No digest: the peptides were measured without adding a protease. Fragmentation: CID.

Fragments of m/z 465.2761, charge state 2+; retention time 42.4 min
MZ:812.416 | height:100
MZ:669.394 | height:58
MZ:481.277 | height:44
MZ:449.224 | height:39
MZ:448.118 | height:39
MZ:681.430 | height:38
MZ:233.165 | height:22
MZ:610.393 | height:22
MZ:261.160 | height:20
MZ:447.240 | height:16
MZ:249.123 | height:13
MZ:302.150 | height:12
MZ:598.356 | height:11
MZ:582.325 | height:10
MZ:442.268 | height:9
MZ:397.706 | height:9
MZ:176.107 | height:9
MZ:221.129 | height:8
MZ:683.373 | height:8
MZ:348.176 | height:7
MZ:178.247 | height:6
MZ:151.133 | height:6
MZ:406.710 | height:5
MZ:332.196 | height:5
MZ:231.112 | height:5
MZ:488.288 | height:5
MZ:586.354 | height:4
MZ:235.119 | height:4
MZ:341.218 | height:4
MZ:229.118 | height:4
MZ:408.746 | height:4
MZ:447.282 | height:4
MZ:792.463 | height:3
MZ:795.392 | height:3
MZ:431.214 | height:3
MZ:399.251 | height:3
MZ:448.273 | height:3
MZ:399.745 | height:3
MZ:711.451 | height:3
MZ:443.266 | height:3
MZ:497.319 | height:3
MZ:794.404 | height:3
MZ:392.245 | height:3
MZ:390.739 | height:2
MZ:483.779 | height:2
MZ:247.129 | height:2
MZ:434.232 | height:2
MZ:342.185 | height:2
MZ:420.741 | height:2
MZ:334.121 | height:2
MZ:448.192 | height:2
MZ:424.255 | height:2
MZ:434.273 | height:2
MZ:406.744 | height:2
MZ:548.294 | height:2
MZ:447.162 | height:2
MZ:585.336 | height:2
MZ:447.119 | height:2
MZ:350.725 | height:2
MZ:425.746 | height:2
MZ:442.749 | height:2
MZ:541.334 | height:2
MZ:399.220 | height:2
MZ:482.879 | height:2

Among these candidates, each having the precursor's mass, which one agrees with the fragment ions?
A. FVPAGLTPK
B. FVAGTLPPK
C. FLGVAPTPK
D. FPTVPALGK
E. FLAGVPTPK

Option E. Totals of matched b and y ions: 2 for A, 1 for B, 5 for C, 0 for D and 8 for E.

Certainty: 99%
Interpreted peaks: 669.39 is y7; 233.17 is a2; 261.16 is b2; 598.36 is y6; 442.27 is y4; 332.20 is b3; 488.29 is b5; 341.22 is LAGV internal; 424.26 is y4-H2O; 585.34 is b6; 541.33 is y5
Another precursor seems to contribute: APVNVTTEV, charge 2, m/z 465.25; its peaks: 247.13 is y2; 348.18 is y3; 449.22 is y4; 481.28 is b5; 548.29 is y5; 582.33 is b6; 683.37 is b7; 812.42 is b8